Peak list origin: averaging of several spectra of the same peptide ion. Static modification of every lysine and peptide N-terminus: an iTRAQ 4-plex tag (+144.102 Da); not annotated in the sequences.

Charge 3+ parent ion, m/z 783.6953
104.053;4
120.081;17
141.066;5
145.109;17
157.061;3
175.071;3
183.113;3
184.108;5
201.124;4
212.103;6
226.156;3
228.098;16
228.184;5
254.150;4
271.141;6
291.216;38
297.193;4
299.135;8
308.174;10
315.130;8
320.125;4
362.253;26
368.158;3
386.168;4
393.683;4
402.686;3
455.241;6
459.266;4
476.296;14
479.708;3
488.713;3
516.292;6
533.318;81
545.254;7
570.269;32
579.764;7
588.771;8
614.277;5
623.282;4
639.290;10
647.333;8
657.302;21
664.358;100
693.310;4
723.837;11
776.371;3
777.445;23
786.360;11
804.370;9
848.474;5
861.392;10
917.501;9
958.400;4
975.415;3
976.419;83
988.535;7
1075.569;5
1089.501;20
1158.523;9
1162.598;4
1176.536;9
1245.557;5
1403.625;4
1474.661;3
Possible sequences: {"YFDSFGDLSS[Phospho]ASAIMGNAK": "55%", "YFDSFGDLSSAS[Phospho]AIMGNAK": "40%"}
Positional isomers that this scan does not fully resolve.
Taxon: Mus musculus
Matched peaks (top candidate): 104.053 Imm-M, 120.081 Imm-F, 145.109 intact tag, 183.113 int LS-H2O, 201.124 int LS, 291.216 y1, 308.174 b1, 320.125 int FGD, 362.253 y2, 455.241 b2, 459.266 y3-NH3, 476.296 y3, 516.292 y4-NH3, 533.318 y4, 570.269 b3, 639.290 b4-H2O, 647.333 y5-NH3, 657.302 b4, 664.358 y5, 776.371 a5, 777.445 y6, 786.360 b5-H2O, 804.370 b5, 848.474 y7, 861.392 b6, 917.501 y8-H2O, 958.400 b7-H2O, 976.419 b7, 988.535 y9-H2O, 1075.569 y10-H3PO4, 1089.501 b8, 1158.523 b9-H2O, 1162.598 y11-H3PO4, 1176.536 b9, 1245.557 b10-H3PO4, 1403.625 b12-H3PO4, 1474.661 b13-H3PO4

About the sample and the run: Sampled organism(s): Mus musculus. The peptide ions were fragmented by HCD.